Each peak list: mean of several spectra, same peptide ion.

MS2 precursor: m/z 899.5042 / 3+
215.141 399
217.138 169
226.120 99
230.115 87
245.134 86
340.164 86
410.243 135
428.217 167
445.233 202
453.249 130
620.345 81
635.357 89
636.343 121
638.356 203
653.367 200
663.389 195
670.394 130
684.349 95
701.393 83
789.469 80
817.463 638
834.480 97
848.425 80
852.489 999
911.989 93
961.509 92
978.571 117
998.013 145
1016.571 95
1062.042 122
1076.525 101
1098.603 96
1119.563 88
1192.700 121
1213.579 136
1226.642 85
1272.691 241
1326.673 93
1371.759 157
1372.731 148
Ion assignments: {"b7+": 817.463, "y14+": 1272.691, "b6-NH3+": 653.367, "b12++": 663.389, "y15+": 1371.759, "internal-PPSK": 410.243, "b6+": 670.394, "y18-H2O++": 834.480, "b10+": 1098.603, "y10+": 1016.571, "internal-AAS": 230.115, "a7+": 789.469}
Suggested sequence: RISELAFPPSKVVGGAAGLIEEVAASK [high, 90%]
Molecular formula: C121H202N32O37 | Calculated mass: 2695.4909 Da | Matched intensity: 33% | Backbone bonds with an ion: 6 of 26 | Organism: Escherichia coli | Order not shown by the fragments: R1-A6, P8-S10, K11-V12, G14-A17, G18-K27

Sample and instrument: Sample organism: Escherichia coli. The spectra were recorded with HCD fragmentation.